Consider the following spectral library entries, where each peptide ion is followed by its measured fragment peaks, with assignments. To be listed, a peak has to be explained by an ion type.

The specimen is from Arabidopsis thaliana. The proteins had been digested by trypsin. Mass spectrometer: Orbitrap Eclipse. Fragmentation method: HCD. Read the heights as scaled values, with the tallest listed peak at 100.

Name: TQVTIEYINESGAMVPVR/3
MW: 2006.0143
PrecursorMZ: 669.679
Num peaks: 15
136.076 34 Imm-Y
175.118 26 y1
197.127 15 int(VP)
216.097 23 int(SGA)
230.112 45 b2
244.092 21 int(NE)
371.240 86 y3
412.218 33 b4-H2O
470.309 48 y4
601.350 62 y5
729.405 72 y7
816.437 100 y8
927.485 23 y9-H2O
945.485 25 y9
1059.525 44 y10
Match confidence: 0.99

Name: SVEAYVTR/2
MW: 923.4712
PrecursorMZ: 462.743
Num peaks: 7
136.075 12 Imm-Y
159.113 100 a2
187.107 25 b2
375.234 8 y3
538.295 12 y4
609.336 31 y5
738.378 63 y6
Match confidence: 0.99

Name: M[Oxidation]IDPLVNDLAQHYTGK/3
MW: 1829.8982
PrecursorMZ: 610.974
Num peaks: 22
147.112 10 y1
197.128 13 b2-CH4SO
204.134 14 y2
233.131 100 a2
261.126 26 b2
305.180 19 y3
312.154 20 b3-CH4SO
326.171 28 int(IDP)
376.153 29 b3
468.251 36 y4
539.282 11 int(PLVND)
573.779 16 y10++
605.301 25 y5
623.321 13 y11++
728.384 53 y13++
733.366 11 y6
786.393 14 y7-H2O
804.399 37 y7
917.487 18 y8
1032.501 13 y9
1146.549 39 y10
1245.629 15 y11
Match confidence: 0.99